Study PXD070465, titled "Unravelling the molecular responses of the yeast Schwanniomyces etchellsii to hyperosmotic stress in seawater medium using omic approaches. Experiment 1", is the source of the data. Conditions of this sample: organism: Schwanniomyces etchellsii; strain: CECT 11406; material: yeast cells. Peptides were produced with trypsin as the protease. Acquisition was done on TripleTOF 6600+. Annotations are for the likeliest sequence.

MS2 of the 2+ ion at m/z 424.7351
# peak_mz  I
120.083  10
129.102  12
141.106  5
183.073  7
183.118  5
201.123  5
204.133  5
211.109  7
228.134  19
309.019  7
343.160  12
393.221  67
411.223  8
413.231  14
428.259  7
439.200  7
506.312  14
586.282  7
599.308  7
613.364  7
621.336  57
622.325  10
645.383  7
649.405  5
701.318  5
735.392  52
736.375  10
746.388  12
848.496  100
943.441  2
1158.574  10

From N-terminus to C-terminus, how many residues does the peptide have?
Peptide length = 7 residues.

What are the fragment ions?
mz,ion
393.221,y3
506.312,y4
621.336,y5
735.392,y6
228.134,b2
343.160,b3
211.109,b2-NH3
586.282,b5-NH3
120.083,immonium F

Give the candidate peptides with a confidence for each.
LNDIFAR, 98%

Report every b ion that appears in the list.
b2 and b3.

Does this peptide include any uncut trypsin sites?
None.

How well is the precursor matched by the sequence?
The expected m/z is 424.7349, making the error +0.5 ppm.

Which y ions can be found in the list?
y3, y4, y5 and y6.